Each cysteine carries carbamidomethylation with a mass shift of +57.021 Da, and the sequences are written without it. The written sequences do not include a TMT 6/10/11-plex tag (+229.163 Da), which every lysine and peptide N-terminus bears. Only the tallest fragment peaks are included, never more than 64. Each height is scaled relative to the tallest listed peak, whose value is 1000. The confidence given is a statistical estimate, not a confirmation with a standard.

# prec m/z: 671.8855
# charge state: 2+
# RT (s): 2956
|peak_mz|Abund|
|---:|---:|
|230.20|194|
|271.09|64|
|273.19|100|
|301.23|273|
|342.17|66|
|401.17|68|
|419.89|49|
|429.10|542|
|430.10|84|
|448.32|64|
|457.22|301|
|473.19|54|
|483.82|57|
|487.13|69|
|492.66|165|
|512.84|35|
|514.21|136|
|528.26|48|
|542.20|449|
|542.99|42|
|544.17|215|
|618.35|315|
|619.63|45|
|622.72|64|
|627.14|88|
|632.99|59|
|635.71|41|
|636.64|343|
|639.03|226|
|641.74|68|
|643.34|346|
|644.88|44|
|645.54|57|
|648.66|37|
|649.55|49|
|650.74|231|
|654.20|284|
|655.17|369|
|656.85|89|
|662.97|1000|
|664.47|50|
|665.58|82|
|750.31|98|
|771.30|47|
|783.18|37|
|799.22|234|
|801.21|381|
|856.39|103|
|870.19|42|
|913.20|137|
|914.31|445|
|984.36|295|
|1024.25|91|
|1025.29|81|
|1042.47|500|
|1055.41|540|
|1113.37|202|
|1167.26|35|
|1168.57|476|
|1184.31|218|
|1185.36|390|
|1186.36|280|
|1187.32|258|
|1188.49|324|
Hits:
1) AQLEQGGAALR - 99%
Modifications: only the fixed ones; Theoretical neutral mass: 1341.7568 Da; Matched intensity: 56%; Bond coverage: 9 of 10; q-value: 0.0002; Protein: Coiled-coil and C2 domain-containing protein 1A (Cc2d1a, Q8K1A6); Protein positions: 884-894; Protein's organism: Mus musculus; Measured neutral mass: 1341.756 Da
Peak identities:
- p-H2O++, 662.97
- b_2+, 429.10
- b_9+, 1055.41
- y_10+, 1042.47
- b_10+, 1168.57
- b_3+, 542.20
- y_9+, 914.31
- y_8+, 801.21
- y_7-NH3+, 655.17
- b_8+, 984.36
- b_4-NH3+, 654.20
- b_1+, 301.23
- b_5+, 799.22
- y_6+, 544.17
- b_7+, 913.20
- a_3+, 514.21
- b_6+, 856.39
- y_4+, 430.10
- y_5+, 487.13
- a_2+, 401.17
- y_3-NH3+, 342.17
- y_2-NH3+, 271.09
- a_5+, 771.30
- y_8-H2O+, 783.18

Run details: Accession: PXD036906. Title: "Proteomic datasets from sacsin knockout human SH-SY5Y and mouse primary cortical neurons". This sample is of Mus musculus origin. Enzyme used for proteolysis: trypsin. Fragmentation by CID. Fragments were measured at unit resolution, so match them within 0.5 m/z.